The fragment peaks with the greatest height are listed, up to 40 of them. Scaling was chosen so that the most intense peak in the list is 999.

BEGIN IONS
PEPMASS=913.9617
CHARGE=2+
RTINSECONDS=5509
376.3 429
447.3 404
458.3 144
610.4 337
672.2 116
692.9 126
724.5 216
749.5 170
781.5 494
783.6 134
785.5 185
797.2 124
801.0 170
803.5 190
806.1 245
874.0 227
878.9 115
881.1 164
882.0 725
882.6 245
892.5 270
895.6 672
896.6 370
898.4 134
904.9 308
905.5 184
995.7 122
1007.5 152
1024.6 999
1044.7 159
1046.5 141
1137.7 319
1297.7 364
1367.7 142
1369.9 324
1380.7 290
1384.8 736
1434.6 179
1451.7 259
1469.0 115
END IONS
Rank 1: SELISC(+57.02)IENGNYAK(+229.16) - 99%
Molecular formula: C75[13C]4H128N19[15N]O27S
Explained intensity: 69%
Bonds covered: 12 of 13
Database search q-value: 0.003
Taxon: Homo sapiens
Precursor neutral mass: 1825.909 Da
Fragment annotation: 376.3 is y(1), 447.3 is y(2), 610.4 is y(3), 724.5 is y(4), 781.5 is y(5), 895.6 is y(6), 1024.6 is y(7), 1137.7 is y(8), 1297.7 is y(9), 1384.8 is y(10), 692.9 is y(10)(2+), 749.5 is y(11)(2+), 806.1 is y(12)(2+), 803.5 is b(7), 1046.5 is b(9), 1380.7 is b(12), 1451.7 is b(13), 1007.5 is y(7)-17, 1367.7 is y(10)-17, 797.2 is y(12)-18(2+), 785.5 is b(7)-18, 904.9 is p-18(2+), 896.6 is y(6)+i

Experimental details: The sample was taken from Homo sapiens. Sample details: run type: fraction series; strain: Jurkat; material: cells; health: T-cell acute lymphoblastic leukemia cell line; time: 4 hours; tmt channels: vehicle (DMSO) x3, ALV1 1 µM, ALV2 1 µM; fraction: 15. Digestion enzyme: trypsin. Spectra were acquired by CID fragmentation; the instrument was Orbitrap Fusion Lumos. Fragment m/z values are accurate only to about 0.5.